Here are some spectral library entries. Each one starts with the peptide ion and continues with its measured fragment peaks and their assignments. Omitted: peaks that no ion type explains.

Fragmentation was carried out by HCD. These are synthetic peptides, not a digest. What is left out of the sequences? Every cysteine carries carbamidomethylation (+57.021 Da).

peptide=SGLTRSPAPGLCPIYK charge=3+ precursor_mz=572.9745
129.102, 33% (y1-H2O)
130.086, 9% (y1-NH3)
136.076, 13% (Y immonium)
143.118, 11% (internal-GL-CO)
145.061, 8% (b2)
147.113, 17% (y1)
155.082, 11% (internal-PG)
171.113, 8% (internal-GL)
183.149, 7% (internal-PI-CO)
211.143, 7% (internal-PI)
268.165, 7% (internal-PGL)
310.176, 29% (y2)
350.192, 7% (b7++)
371.176, 11% (internal-LCP)
428.195, 20% (internal-PGLC)
474.255, 74% (y8++)
515.297, 11% (b5)
520.314, 45% (y4)
602.327, 23% (b6)
638.333, 16% (internal-PGLCPI)
671.351, 12% (y12-NH3++)
680.345, 24% (y5)
730.393, 17% (y13++)
742.421, 72% (a8)
770.416, 100% (b8)
786.928, 7% (y14++)
793.426, 14% (y6)
850.450, 55% (y7)
924.488, 10% (b10)
947.502, 58% (y8)
Chance of being right: 99%